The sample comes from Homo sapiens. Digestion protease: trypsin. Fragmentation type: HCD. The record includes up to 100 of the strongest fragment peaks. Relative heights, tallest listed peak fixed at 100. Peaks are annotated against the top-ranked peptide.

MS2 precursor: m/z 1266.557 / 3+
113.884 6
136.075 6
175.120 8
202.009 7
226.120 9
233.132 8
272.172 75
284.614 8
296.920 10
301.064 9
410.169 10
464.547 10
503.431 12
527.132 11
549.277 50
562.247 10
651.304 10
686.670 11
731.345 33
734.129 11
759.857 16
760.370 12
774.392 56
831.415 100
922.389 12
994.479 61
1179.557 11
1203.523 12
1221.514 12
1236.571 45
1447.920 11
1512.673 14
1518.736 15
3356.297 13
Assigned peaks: {"imm. Y": 136.075, "y1": 175.120, "internal PQ": 226.120, "y2": 272.172, "b5": 410.169, "y5": 549.277, "b7": 651.304, "y14++": 731.345, "y15++": 759.857, "y7": 774.392, "y8": 831.415, "y9": 994.479, "y11": 1179.557, "b13-H2O": 1203.523, "b13": 1221.514, "y12": 1236.571, "b15": 1512.673, "y15": 1518.736}
Match: [Gln->pyro-Glu]-QPSGGQIHTGMGSYQQNSMGSYGPQGGQYGPQGGYPR (90%)
PTMs: cyclisation to pyroglutamate on the N-terminus
Bond coverage: 14 of 36
Measured neutral mass: 3796.649 Da
Residues the ladder does not order: Q1-G5, Q6-I7, H8-S13, Y14-Q15, Q16-Y22, P24-Q25, G27-Q28, P31-Q32, G33-Y35